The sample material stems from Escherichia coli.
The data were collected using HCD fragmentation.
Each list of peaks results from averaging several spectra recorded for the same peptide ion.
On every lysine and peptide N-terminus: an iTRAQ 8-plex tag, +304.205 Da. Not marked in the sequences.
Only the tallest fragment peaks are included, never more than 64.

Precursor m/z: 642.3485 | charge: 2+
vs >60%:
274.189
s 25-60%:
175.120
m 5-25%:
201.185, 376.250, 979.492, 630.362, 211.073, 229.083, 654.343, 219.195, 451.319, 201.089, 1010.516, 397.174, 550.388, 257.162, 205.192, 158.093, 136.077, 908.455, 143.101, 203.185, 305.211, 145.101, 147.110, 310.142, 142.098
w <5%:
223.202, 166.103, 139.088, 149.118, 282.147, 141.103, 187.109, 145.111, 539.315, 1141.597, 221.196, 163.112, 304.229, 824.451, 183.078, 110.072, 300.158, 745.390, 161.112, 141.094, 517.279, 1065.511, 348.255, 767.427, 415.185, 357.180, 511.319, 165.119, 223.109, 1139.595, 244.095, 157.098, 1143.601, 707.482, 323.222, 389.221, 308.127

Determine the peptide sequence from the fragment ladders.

Precursor record: m/z 642.3485 | charge 2+ | neutral mass 1282.682 Da.

y ladder, starting at 19.018 for water plus a proton, read from the C-terminus:
y1 175.120: +156.102 = R
y2 274.189: +99.069 = V
y3 389.221: +115.032 = D
y ion 517.279: +128.058 = a gap that may be Q, or A + G (this step gives no order)
y ion 630.362: +113.083 = L/I
y ion 745.390: +115.028 = D
y ion 908.455: +163.065 = Y
End of the y ladder to MH+: 375.23 = A with the terminal +304.21

Reading the b ions from the N-terminus, with a proton (1.007) as the start:
b1 376.250: +375.243 = A with the terminal +304.21
b2 539.315: +163.065 = Y
b3 654.343: +115.028 = D
b4 767.427: +113.084 = L/I
b5 824.451: +57.024 = G
b ion 1010.516: +186.065 = a gap that may be W, or A + D, or E + G (this step gives no order)
Beyond the last b ion, up to the whole peptide (MH+, less water): 255.16 = a gap that may be R + V (this step gives no order)

The complement of y 389.221 lies 71.02 from b 824.451: A

Matched to AYDLGADVR, 1282.682 Da calc. Note that the steps do not separate L from I.

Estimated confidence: very high, 99%
Ion assignments:
274.19 y2
175.12 y1
376.25 b1
630.36 y6
654.34 b3
1010.52 b7
257.16 y2-NH3
158.09 y1-NH3
136.08 imm. Y
908.46 y8
305.21 whole tag
539.32 b2
824.45 b5
745.39 y7
517.28 y5
348.26 a1
767.43 b4
357.18 internal DLGA
511.32 a2
244.10 internal GAD
389.22 y3